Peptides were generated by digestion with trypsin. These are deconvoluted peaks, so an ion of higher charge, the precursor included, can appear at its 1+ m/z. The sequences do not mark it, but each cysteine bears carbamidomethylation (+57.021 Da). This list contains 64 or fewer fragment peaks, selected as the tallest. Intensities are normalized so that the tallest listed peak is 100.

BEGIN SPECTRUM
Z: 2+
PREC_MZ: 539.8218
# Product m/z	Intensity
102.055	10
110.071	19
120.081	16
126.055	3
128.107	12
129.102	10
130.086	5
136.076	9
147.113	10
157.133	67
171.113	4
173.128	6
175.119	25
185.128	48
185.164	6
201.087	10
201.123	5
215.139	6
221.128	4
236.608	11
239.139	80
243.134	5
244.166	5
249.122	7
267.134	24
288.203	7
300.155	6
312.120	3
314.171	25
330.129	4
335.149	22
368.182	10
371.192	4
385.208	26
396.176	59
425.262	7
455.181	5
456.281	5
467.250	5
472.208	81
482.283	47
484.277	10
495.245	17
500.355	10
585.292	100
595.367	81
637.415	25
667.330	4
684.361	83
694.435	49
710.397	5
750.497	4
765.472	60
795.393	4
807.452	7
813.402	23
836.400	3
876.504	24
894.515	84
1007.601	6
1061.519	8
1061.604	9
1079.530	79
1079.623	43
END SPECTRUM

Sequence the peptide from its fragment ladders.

Precursor record: m/z 539.8218 | charge 2+ | neutral mass 1077.629 Da.

For the y series, read from the C-terminus and start from water plus a proton (19.018):
y1 175.119: +156.101 = R
y2 288.203: +113.084 = L/I
y3 425.262: +137.059 = H
y4 482.283: +57.021 = G
y5 595.367: +113.084 = L/I
y6 694.435: +99.068 = V
y7 765.472: +71.037 = A
y8 894.515: +129.043 = E
y9 1007.601: +113.086 = L/I
The last y ion falls 71.04 short of MH+, which corresponds to A

The b-ion series, read from the N-terminus, with a start of 1.007 (one proton):
b2 185.128: +184.121 = a gap, perhaps A + L/I
b3 314.171: +129.043 = E
b4 385.208: +71.037 = A
b5 484.277: +99.069 = V

The match is the peptide ALEAVIGHLR. Its calculated mass is 1077.629 Da. The mass differences alone cannot distinguish L from I.

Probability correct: 99%
Fragment assignments: 102.06 = immonium E, 110.07 = immonium H, 157.13 = a2, 171.11 = internal AV, 175.12 = y1, 185.13 = b2, 201.09 = internal EA, 215.14 = internal LE-CO, 243.13 = internal LE, 288.20 = y2, 300.16 = internal EAV, 314.17 = b3, 385.21 = b4, 425.26 = y3, 456.28 = a5, 482.28 = y4, 484.28 = b5, 595.37 = y5, 694.44 = y6, 765.47 = y7, 876.50 = y8-H2O, 894.52 = y8, 1007.60 = y9